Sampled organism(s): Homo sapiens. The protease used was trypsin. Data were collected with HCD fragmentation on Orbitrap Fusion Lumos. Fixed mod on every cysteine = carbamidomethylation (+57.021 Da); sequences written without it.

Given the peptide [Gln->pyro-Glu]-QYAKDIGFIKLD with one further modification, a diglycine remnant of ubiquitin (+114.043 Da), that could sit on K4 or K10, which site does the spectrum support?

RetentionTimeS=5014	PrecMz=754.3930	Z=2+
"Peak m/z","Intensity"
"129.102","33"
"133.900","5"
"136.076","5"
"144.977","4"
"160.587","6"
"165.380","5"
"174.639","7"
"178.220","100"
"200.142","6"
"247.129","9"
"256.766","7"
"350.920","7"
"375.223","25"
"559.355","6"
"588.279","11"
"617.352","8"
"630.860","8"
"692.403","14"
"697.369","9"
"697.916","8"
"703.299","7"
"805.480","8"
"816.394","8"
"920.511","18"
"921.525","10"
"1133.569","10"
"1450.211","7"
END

Site: K4. Peptide: [Gln->pyro-Glu]-QYAK[GG]DIGFIKLD. Take y3 at 375.223, y6 at 692.403 and y8 at 920.511: this evidence fits K4 and not K10.

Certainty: confident
Ions assigned: 136.076 Imm-Y | 247.129 y2 | 375.223 y3 | 588.279 b4 | 617.352 y10^2 | 692.403 y6 | 703.299 b5 | 805.480 y7 | 816.394 b6 | 920.511 y8 | 1133.569 b9